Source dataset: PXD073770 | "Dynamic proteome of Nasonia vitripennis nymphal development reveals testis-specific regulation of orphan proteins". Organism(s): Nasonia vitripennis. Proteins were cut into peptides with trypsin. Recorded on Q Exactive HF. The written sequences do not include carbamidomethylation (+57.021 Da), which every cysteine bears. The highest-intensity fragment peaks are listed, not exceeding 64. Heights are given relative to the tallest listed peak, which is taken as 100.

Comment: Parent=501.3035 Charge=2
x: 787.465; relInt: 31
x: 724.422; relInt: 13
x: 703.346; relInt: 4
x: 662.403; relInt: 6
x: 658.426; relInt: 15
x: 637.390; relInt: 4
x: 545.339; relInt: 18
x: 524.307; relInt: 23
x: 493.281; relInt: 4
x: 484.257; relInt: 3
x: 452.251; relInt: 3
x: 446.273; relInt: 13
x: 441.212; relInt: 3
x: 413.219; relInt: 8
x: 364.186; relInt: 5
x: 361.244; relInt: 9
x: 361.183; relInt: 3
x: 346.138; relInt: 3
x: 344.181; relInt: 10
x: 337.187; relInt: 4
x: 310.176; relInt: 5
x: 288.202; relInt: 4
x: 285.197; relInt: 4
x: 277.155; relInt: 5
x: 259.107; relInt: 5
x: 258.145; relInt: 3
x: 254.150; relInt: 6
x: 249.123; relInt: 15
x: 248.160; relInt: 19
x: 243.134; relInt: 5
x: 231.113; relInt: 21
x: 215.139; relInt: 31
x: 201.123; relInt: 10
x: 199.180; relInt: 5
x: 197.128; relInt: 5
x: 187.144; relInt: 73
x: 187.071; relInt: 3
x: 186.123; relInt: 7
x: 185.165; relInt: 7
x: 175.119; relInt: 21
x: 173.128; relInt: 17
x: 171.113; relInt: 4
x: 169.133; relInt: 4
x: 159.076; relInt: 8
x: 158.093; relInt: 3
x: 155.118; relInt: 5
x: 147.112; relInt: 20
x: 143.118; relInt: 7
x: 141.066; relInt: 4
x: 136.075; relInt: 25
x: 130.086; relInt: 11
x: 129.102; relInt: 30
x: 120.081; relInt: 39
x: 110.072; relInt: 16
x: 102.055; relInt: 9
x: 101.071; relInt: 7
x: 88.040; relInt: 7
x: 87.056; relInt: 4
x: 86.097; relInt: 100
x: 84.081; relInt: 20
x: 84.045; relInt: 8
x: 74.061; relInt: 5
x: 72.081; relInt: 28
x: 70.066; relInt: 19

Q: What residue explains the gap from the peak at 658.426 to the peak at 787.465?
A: A difference of 129.039 is observed; it matches glutamate (E), residue mass 129.043.

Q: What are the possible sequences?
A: TLEIVSLAR - 99%

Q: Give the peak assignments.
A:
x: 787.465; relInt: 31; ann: y7+
x: 724.422; relInt: 13; ann: none
x: 703.346; relInt: 4; ann: none
x: 662.403; relInt: 6; ann: none
x: 658.426; relInt: 15; ann: y6+
x: 637.390; relInt: 4; ann: none
x: 545.339; relInt: 18; ann: y5+
x: 524.307; relInt: 23; ann: none
x: 493.281; relInt: 4; ann: none
x: 484.257; relInt: 3; ann: none
x: 452.251; relInt: 3; ann: none
x: 446.273; relInt: 13; ann: y4+
x: 441.212; relInt: 3; ann: none
x: 413.219; relInt: 8; ann: none
x: 364.186; relInt: 5; ann: none
x: 361.244; relInt: 9; ann: none
x: 361.183; relInt: 3; ann: none
x: 346.138; relInt: 3; ann: none
x: 344.181; relInt: 10; ann: b3+
x: 337.187; relInt: 4; ann: none
x: 310.176; relInt: 5; ann: none
x: 288.202; relInt: 4; ann: none
x: 285.197; relInt: 4; ann: none
x: 277.155; relInt: 5; ann: none
x: 259.107; relInt: 5; ann: none
x: 258.145; relInt: 3; ann: none
x: 254.150; relInt: 6; ann: none
x: 249.123; relInt: 15; ann: none
x: 248.160; relInt: 19; ann: none
x: 243.134; relInt: 5; ann: LE internal
x: 231.113; relInt: 21; ann: none
x: 215.139; relInt: 31; ann: b2+
x: 201.123; relInt: 10; ann: SL internal
x: 199.180; relInt: 5; ann: none
x: 197.128; relInt: 5; ann: b2-H2O+
x: 187.144; relInt: 73; ann: a2+
x: 187.071; relInt: 3; ann: none
x: 186.123; relInt: 7; ann: none
x: 185.165; relInt: 7; ann: none
x: 175.119; relInt: 21; ann: y1+
x: 173.128; relInt: 17; ann: SL-CO internal
x: 171.113; relInt: 4; ann: none
x: 169.133; relInt: 4; ann: none
x: 159.076; relInt: 8; ann: none
x: 158.093; relInt: 3; ann: y1-NH3+
x: 155.118; relInt: 5; ann: none
x: 147.112; relInt: 20; ann: none
x: 143.118; relInt: 7; ann: none
x: 141.066; relInt: 4; ann: none
x: 136.075; relInt: 25; ann: none
x: 130.086; relInt: 11; ann: none
x: 129.102; relInt: 30; ann: none
x: 120.081; relInt: 39; ann: none
x: 110.072; relInt: 16; ann: none
x: 102.055; relInt: 9; ann: E immonium
x: 101.071; relInt: 7; ann: none
x: 88.040; relInt: 7; ann: none
x: 87.056; relInt: 4; ann: none
x: 86.097; relInt: 100; ann: L/I immonium
x: 84.081; relInt: 20; ann: none
x: 84.045; relInt: 8; ann: E-H2O immonium
x: 74.061; relInt: 5; ann: a1+
x: 72.081; relInt: 28; ann: V immonium
x: 70.066; relInt: 19; ann: none
Probable second peptide in the scan: EFSIYLTK, 2+, precursor 500.77. Ions: y1+ 147.11, y2+ 248.16, y3+ 361.24, y4+ 524.31, y5+ 637.39, y6+ 724.42